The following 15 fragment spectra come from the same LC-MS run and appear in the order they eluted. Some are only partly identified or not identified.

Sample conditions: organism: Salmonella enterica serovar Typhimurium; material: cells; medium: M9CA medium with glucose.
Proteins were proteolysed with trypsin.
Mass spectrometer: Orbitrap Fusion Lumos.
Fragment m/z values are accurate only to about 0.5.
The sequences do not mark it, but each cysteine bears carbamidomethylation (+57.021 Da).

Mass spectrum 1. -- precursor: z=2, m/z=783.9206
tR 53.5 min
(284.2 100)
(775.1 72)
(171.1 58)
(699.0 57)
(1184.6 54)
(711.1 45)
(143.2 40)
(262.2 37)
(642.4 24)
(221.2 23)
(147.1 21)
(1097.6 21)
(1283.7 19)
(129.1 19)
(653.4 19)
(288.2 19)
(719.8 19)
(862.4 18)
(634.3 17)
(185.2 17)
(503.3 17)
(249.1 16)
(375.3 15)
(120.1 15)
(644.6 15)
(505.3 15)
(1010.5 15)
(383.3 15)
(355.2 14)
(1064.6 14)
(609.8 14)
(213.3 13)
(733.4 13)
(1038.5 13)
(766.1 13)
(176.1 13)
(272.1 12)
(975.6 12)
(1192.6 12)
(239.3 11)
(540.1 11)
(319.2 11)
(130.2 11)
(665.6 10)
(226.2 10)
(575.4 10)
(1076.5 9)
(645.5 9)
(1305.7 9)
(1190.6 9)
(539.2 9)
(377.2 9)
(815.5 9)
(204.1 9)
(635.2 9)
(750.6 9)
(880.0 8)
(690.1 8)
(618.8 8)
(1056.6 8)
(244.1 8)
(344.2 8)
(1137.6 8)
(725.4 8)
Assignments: 129.1 y1-H2O; 143.2 a2; 147.1 y1; 171.1 b2; 244.1 y2-H2O; 262.2 y2; 284.2 b3; 375.3 y3; 383.3 b4; 503.3 y4; 642.4 y12++; 653.4 b13++; 699.0 y13++; 711.1 b14++; 775.1 precursor-H2O++; 1010.5 y9; 1064.6 b11; 1097.6 y10; 1184.6 y11; 1192.6 b12; 1283.7 y12; 1305.7 b13
Call: AVLVSSGVEAEKLDK and a sodium ion in place of a proton (+21.982 Da), position not fixed by the fragments
Estimated probability: 90%
Other possibilities: none

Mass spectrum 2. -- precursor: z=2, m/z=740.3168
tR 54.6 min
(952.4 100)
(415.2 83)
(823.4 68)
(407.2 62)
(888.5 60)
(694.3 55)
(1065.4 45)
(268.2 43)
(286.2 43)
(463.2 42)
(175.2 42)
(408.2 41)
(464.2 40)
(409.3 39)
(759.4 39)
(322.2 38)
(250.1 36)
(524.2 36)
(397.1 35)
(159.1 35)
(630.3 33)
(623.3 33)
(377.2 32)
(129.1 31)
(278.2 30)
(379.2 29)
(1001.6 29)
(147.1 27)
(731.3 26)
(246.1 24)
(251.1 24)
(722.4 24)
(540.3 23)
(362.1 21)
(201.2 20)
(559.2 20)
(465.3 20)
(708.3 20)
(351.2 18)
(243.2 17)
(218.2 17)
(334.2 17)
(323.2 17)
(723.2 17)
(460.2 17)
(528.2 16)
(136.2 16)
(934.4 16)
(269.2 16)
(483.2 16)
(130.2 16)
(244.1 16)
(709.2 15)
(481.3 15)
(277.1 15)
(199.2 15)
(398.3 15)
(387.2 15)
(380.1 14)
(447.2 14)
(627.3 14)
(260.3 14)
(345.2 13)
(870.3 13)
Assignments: 175.2 y1; 268.2 b2-H2O; 286.2 b2; 377.2 y3; 387.2 a3; 397.1 b3-H2O; 415.2 b3; 524.2 y4; 528.2 b4; 623.3 y5; 694.3 y6; 731.3 precursor-H2O++; 823.4 y7; 934.4 y8-H2O; 952.4 y8; 1065.4 y9
Call: [Acetyl]-ENELEEAVM[Oxidation]SDR
Estimated probability: 85%
Other possibilities: something unlisted (prob. 15%)
Share of listed intensity explained: 37%

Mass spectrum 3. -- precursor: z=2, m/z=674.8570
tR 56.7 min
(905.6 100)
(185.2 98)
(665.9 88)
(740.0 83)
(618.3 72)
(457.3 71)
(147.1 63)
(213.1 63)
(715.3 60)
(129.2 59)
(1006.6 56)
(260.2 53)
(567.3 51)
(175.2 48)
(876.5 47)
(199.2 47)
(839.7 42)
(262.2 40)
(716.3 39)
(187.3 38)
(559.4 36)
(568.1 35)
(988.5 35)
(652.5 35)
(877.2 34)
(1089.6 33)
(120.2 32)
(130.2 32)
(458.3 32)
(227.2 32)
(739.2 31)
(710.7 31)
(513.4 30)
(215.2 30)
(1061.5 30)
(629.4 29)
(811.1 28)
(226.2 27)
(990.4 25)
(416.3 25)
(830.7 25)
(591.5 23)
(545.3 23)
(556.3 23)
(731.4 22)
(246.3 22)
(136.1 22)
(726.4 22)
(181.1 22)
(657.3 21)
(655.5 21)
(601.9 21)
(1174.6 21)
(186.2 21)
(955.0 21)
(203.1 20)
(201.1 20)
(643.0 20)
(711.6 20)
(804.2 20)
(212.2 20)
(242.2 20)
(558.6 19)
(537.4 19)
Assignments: 129.2 y1-H2O; 147.1 y1; 187.3 a2; 215.2 b2; 242.2 y2-H2O; 260.2 y2; 416.3 y4; 513.4 y5; 537.4 b5; 618.3 y12++; 652.5 b6; 665.9 precursor-H2O++; 990.4 b10; 1006.6 y10; 1061.5 a11; 1089.6 b11
Call: ITQGDDLAPGVLK + a sodium ion in place of a proton (+21.982 Da) (site open)
Estimated probability: 90%
Other possibilities: none

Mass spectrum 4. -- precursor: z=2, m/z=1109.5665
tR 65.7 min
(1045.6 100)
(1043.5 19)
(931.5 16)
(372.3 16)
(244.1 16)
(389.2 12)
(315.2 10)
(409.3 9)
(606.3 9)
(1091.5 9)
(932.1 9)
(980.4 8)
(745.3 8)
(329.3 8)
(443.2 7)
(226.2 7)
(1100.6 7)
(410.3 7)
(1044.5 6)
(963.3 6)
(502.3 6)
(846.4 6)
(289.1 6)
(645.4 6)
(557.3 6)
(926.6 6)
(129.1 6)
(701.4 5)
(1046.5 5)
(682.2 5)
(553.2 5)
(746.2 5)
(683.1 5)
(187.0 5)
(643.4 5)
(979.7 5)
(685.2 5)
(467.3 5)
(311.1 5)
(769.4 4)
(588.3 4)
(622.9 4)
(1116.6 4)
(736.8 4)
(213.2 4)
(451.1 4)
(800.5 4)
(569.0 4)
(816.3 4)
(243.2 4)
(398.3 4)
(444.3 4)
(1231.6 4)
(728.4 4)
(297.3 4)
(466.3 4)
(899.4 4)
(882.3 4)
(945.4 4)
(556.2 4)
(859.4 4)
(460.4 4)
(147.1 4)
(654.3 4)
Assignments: 129.1 y1-H2O; 147.1 y1; 187.0 b2; 226.2 b3-H2O; 244.1 b3; 297.3 y3-H2O; 315.2 y3; 372.3 y4; 443.2 y5; 588.3 y6-H2O; 606.3 y6; 728.4 b7-NH3; 745.3 b7; 769.4 y7; 931.5 y16++; 979.7 y9; 1116.6 y10; 1231.6 y11
Call: GEGLPQYIKDHPIYYAGPAK picked at isotope +1
Estimated probability: 50%
Other possibilities: GEGLPQ[Deamidated]YIKDHPIYYAGPAK (prob. 50%)

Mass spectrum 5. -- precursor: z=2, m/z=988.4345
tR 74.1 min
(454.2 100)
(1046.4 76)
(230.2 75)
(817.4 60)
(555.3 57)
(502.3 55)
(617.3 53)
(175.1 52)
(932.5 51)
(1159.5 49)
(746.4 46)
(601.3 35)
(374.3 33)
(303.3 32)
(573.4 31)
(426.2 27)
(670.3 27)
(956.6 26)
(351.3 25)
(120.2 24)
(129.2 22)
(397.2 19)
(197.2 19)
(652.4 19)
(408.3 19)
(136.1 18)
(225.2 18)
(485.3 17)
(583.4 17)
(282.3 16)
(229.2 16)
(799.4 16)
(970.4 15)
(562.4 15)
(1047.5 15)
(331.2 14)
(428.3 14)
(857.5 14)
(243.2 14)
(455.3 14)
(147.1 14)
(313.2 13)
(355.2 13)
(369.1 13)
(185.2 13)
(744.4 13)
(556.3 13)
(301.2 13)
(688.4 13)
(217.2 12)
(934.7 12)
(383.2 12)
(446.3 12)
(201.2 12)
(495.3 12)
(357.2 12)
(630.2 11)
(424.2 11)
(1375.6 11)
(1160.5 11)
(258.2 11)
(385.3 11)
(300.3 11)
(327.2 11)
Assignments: 120.2 F immonium; 175.1 y1; 225.2 b2-H2O; 243.2 b2; 282.3 b3-H2O; 300.3 b3; 303.3 y2; 357.2 y3-NH3; 369.1 a4; 374.3 y3; 397.2 b4; 426.2 a5; 454.2 b5; 455.3 b5 M+1; 485.3 y4-NH3; 502.3 y4; 583.4 b6-H2O; 601.3 b6; 617.3 y5; 670.3 b7-H2O; 688.4 b7 or y12++; 746.4 y6; 799.4 b8-H2O or y7-H2O; 817.4 y7; 932.5 y8; 1046.4 y9; 1047.5 y9 M+1; 1159.5 y10; 1160.5 y10 M+1; 1375.6 y12
Call: EIGN[Ammonia-loss]GFSELNDAEDQAQR
Estimated probability: 70%
Other possibilities: something unlisted (prob. 30%)

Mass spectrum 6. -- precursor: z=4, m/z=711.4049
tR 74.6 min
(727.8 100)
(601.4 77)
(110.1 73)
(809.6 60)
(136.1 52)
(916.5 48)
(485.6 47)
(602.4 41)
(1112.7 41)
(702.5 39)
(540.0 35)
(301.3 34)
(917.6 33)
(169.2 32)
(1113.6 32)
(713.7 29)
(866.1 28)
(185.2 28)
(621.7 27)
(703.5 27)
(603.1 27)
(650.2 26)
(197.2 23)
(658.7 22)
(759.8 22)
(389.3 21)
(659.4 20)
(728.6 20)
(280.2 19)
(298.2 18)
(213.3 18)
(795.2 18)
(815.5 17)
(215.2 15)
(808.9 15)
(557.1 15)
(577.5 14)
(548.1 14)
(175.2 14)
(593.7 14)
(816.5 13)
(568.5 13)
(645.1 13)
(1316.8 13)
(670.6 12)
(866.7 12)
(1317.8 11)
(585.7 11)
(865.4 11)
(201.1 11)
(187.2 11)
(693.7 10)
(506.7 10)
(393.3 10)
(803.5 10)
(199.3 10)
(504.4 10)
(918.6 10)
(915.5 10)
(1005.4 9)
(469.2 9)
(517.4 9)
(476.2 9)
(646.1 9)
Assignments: 110.1 H immonium; 136.1 Y immonium; 175.2 y1; 185.2 a2; 213.3 b2; 301.3 y5++; 389.3 y3; 393.3 a4; 485.6 b13+++; 504.4 y4; 540.0 b14+++; 557.1 y10++; 577.5 b15+++; 601.4 y5; 650.2 b12-H2O++; 659.4 b12++; 702.5 y6; 727.8 b13++; 815.5 y7; 916.5 y8; 917.6 y8 M+1; 1112.7 y10; 1113.6 y10 M+1; 1316.8 b12; 1317.8 b12 M+1
Call: VIAHTLRPVESIHYLPVTLTPDTLR picked at isotope +1
Estimated probability: 99%
Other possibilities: none
Share of listed intensity explained: 55%

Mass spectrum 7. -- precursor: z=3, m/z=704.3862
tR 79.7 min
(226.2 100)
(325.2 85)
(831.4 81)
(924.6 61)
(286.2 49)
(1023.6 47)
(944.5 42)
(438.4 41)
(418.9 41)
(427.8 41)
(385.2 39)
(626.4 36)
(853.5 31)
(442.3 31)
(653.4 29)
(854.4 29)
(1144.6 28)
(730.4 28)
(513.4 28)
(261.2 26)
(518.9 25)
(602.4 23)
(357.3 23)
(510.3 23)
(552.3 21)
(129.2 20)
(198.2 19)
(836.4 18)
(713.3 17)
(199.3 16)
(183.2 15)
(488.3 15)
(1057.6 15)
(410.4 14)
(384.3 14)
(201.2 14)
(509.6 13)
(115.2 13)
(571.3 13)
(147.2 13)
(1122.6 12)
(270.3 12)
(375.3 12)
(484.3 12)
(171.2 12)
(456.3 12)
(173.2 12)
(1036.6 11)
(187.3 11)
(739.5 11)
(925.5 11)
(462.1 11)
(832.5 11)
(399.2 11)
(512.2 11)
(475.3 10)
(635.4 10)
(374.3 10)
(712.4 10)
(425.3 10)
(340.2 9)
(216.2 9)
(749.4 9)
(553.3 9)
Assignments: 129.2 y1-H2O; 147.2 y1; 198.2 a2; 226.2 b2; 261.2 y2; 325.2 b3; 357.3 y3-NH3; 374.3 y3; 438.4 b4; 475.3 b9-H2O++; 484.3 b9++; 488.3 y4; 518.9 b10-H2O++; 552.3 b5; 553.3 b5 M+1; 602.4 y5; 635.4 b6-H2O; 653.4 b6; 712.4 y6-H2O; 730.4 y6; 749.4 b7-H2O; 831.4 y7; 832.5 y7 M+1; 836.4 b8-H2O; 944.5 y8; 1036.6 b10-H2O; 1057.6 y9; 1144.6 y10
Call: [Delta:H(2)C(2)]-AQVINTNSLSLLTQNNLNK
Estimated probability: 60%
Other possibilities: [Delta:H(2)C(2)]-AQVINTNSLSLITQNNINK (prob. 25%)

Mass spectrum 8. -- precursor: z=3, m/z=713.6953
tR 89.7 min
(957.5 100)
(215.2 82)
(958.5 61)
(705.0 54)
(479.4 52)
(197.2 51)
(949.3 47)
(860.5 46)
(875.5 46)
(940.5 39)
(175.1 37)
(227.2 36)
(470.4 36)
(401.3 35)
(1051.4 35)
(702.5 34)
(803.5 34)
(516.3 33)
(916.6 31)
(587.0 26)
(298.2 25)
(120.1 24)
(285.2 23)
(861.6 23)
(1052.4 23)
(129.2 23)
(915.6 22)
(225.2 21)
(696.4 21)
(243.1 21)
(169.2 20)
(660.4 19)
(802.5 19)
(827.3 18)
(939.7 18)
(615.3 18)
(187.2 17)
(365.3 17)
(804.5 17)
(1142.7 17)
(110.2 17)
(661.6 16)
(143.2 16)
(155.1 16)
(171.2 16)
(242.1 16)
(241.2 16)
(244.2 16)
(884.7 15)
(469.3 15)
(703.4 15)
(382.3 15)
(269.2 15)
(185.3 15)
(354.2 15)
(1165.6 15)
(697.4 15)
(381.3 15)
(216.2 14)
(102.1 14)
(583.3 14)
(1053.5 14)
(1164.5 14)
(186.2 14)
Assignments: 102.1 a1; 110.2 H immonium; 175.1 y1; 215.2 a2; 225.2 b2-H2O; 243.1 b2; 354.2 b3-H2O; 401.3 y3; 479.4 y9++; 516.3 y4; 615.3 y5; 702.5 y6; 703.4 y6 M+1; 803.5 y7; 804.5 y7 M+1; 827.3 y14++; 860.5 y8; 861.6 y8 M+1; 884.7 y15++; 949.3 y16++; 957.5 y9; 958.5 y9 M+1; 1164.5 b9-H2O; 1165.6 b9-NH3
Call: ELEDW[Dioxidation]LHNLPGTSVDILR
Estimated probability: 85%
Other possibilities: something unlisted (prob. 15%)
Share of listed intensity explained: 47%

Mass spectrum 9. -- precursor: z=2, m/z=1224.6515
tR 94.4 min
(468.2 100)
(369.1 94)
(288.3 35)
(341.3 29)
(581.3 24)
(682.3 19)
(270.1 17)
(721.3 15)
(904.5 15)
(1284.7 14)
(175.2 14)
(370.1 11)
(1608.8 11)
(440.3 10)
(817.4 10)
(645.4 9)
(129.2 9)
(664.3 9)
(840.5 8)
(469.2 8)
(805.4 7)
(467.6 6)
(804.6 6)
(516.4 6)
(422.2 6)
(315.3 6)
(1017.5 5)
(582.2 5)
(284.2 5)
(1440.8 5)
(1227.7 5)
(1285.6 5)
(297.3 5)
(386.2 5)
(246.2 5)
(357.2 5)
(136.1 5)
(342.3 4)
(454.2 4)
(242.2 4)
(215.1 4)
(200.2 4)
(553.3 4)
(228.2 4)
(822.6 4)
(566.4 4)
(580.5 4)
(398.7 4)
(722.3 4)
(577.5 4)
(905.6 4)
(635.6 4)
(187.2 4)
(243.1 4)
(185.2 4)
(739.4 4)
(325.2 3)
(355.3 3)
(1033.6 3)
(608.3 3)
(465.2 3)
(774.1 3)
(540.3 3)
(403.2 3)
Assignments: 175.2 y1; 242.2 a3; 270.1 b3; 288.3 y2; 341.3 a4; 369.1 b4; 370.1 b4 M+1; 386.2 y3-NH3; 403.2 y3; 440.3 a5; 468.2 b5; 469.2 b5 M+1; 516.4 y4; 553.3 a6; 581.3 b6; 582.2 b6 M+1; 645.4 y5; 664.3 b7-H2O; 682.3 b7; 721.3 b8-H2O; 722.3 b8-H2O M+1; 739.4 b8; 817.4 y7; 840.5 b9; 904.5 y8; 905.6 y8 M+1; 1017.5 y9; 1227.7 y11; 1284.7 y12; 1285.6 y12 M+1; 1440.8 y14; 1608.8 y16
Call: [Delta:H(2)C(2)]-AGDVVLTGTPAGVGPLLSGDELDIR
Estimated probability: 90%
Other possibilities: none
Share of listed intensity explained: 78%

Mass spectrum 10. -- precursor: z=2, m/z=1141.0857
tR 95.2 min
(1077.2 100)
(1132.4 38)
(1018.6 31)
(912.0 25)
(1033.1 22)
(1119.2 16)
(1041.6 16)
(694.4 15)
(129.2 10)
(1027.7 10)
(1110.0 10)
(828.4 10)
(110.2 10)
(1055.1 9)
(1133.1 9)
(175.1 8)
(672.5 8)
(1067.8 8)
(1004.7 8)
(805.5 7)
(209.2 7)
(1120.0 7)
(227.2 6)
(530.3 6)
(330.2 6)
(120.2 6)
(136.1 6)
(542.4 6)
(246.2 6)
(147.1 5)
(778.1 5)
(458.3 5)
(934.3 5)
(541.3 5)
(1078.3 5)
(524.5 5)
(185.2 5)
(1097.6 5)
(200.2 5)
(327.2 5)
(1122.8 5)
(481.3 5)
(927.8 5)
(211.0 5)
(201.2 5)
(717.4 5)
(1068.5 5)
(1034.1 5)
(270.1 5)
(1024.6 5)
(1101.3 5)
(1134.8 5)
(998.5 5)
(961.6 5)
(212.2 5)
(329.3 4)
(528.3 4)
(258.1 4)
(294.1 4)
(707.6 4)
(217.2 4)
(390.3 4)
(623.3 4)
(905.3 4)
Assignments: 120.2 F immonium; 129.2 y1-H2O; 147.1 y1; 217.2 b2; 246.2 y2; 330.2 b3; 530.3 b5; 672.5 y6; 828.4 b7; 912.0 y16++; 998.5 b9; 1018.6 b18++; 1033.1 y18++; 1041.6 y9; 1097.6 y19++; 1132.4 precursor-H2O++
Call: SELEAFEVALENVRPTVEVK and a sodium ion in place of a proton (+21.982 Da), position not fixed by the fragments
Estimated probability: 90%
Other possibilities: none

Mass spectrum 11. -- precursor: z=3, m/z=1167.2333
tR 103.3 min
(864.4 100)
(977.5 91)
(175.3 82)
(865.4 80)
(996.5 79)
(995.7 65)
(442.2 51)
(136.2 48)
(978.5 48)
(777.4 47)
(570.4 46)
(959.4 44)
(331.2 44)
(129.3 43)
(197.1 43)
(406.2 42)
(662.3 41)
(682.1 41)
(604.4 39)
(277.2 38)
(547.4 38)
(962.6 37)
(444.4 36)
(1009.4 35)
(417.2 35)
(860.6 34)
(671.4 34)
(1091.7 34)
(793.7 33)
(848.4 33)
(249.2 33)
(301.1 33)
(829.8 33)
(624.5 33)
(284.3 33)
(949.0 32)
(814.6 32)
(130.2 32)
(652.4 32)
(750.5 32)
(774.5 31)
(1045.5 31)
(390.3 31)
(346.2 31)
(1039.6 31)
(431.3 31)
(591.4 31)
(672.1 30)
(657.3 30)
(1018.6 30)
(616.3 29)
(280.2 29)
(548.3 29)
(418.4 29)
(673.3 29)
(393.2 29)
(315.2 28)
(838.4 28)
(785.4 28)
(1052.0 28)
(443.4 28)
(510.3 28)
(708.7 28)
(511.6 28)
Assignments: 136.2 Y immonium; 175.3 y1; 331.2 y3; 547.4 y5; 662.3 y6; 777.4 y7; 864.4 y8; 977.5 y9
Call: QISQ[Deamidated]EYDLFLTDNPSNLTASGLLLSDDESGVR picked at isotope +1
Estimated probability: 60%
Other possibilities: Q[Deamidated]ISQEYDLFLTDNPSNLTASGLLLSDDESGVR picked at isotope +1 (prob. 30%)

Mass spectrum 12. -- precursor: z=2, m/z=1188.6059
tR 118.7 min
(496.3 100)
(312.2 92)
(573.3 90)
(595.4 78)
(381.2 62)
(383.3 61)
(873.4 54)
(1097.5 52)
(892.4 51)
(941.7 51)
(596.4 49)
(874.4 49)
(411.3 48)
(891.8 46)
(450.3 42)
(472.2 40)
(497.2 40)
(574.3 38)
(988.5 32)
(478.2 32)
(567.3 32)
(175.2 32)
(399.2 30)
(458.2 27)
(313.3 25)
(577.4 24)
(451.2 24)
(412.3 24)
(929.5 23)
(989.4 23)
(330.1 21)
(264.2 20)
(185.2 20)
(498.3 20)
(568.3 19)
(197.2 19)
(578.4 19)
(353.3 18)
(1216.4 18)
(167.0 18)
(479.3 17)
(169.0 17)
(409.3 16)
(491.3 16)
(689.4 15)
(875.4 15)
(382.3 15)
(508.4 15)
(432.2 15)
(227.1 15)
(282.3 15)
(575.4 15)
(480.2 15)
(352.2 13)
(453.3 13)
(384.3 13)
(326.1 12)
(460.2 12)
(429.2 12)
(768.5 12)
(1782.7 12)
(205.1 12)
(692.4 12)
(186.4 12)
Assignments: 167.0 b2-H2O; 175.2 y1; 185.2 b2; 264.2 b3-H2O; 282.3 b3; 353.3 a4; 381.2 b4; 382.3 b4 M+1; 472.2 y4; 478.2 b5-H2O; 496.3 b5; 497.2 b5 M+1; 567.3 a6; 573.3 y5; 574.3 y5 M+1; 577.4 b6-H2O; 595.4 b6; 692.4 b7; 873.4 y8; 891.8 y17++; 988.5 y9; 989.4 y9 M+1
Call: PSPVDVPAINGILDDGKDTPAER
Estimated probability: 99%
Other possibilities: none
Share of listed intensity explained: 44%
Termini: one end was not made by the enzyme

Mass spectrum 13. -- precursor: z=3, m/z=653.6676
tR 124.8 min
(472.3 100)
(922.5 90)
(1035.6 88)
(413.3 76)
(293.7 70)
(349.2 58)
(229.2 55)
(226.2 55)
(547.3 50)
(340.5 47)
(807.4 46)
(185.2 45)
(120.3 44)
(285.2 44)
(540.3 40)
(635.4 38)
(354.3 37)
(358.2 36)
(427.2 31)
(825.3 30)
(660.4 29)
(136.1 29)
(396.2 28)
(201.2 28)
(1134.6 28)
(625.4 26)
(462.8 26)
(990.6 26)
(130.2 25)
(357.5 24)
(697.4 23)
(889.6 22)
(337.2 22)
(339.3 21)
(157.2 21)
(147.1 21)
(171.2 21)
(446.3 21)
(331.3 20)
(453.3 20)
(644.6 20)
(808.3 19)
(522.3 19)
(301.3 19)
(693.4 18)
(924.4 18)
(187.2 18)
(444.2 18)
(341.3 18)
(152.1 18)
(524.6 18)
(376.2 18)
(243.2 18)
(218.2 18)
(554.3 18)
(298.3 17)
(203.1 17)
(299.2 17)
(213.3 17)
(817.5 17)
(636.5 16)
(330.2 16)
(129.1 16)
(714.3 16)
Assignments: 120.3 F immonium; 147.1 y1; 201.2 a2 or y2-NH3; 218.2 y2; 229.2 b2; 330.2 a3; 331.3 y3; 358.2 b3; 444.2 a4; 446.3 y4; 462.8 b8++; 472.3 b4; 547.3 y5; 660.4 y6; 697.4 b6; 807.4 y7; 825.3 b7; 922.5 y8; 924.4 b8; 1035.6 y9; 1134.6 y10
Call: [Delta:H(2)C(2)]-MAENPQQVLDFLTDLAK
Estimated probability: 65%
Other possibilities: something unlisted (prob. 35%)

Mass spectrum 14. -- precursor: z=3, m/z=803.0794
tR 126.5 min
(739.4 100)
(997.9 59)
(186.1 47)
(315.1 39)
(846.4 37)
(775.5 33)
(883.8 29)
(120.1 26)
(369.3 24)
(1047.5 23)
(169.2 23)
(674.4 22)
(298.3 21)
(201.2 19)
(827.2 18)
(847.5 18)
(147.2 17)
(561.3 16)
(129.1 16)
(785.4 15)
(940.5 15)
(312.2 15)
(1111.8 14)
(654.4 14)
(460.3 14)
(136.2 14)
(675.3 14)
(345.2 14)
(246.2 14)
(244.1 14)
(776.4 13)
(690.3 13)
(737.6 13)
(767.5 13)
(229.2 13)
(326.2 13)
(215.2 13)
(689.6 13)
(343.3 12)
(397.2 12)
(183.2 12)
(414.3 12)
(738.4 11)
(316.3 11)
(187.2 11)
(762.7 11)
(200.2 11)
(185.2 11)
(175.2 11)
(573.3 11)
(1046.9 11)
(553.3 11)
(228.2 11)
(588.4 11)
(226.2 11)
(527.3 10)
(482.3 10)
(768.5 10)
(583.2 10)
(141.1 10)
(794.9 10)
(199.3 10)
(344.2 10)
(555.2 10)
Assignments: 129.1 y1-H2O; 147.2 y1; 186.1 b2; 229.2 y2-NH3; 246.2 y2; 315.1 b3; 345.2 y3; 414.3 b4; 460.3 y4; 561.3 y5; 674.4 y6; 762.7 y14++; 775.5 y7; 776.4 y7 M+1; 827.2 y15++; 846.4 y8; 847.5 y8 M+1; 883.8 y16++; 997.9 y18++; 1047.5 y19++; 1111.8 y20++
Call: ANEVDLLEEELGNLATLTDVVK, carrying a sodium ion in place of a proton (+21.982 Da) at an undetermined site
Estimated probability: 90%
Other possibilities: none

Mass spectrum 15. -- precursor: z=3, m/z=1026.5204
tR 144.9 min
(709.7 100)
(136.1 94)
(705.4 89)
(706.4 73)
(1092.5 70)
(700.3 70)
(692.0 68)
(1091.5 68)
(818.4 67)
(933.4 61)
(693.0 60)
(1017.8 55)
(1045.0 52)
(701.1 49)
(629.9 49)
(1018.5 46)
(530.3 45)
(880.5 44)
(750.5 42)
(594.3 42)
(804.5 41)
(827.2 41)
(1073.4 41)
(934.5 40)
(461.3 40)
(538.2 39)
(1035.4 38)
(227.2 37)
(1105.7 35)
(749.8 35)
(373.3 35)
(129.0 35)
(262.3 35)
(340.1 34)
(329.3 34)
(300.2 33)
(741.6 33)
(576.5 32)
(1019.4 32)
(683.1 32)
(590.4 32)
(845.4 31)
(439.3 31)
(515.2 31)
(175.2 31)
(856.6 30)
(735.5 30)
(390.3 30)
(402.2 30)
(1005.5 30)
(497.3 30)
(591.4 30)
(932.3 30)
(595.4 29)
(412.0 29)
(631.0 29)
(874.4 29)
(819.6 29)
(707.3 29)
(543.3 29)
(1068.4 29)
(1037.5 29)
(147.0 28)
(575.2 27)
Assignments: 136.1 Y immonium; 147.0 y1; 227.2 b2; 575.2 y10++; 590.4 b5; 594.3 y5; 692.0 b12++; 804.5 b7; 880.5 b15++; 1017.8 b9; 1035.4 y9
Call: [Delta:H(2)C(2)]-ISLIHVDVNYSDLYTGLIDVNLGDM[Oxidation]QK
Estimated probability: 80%
Other possibilities: something unlisted (prob. 20%)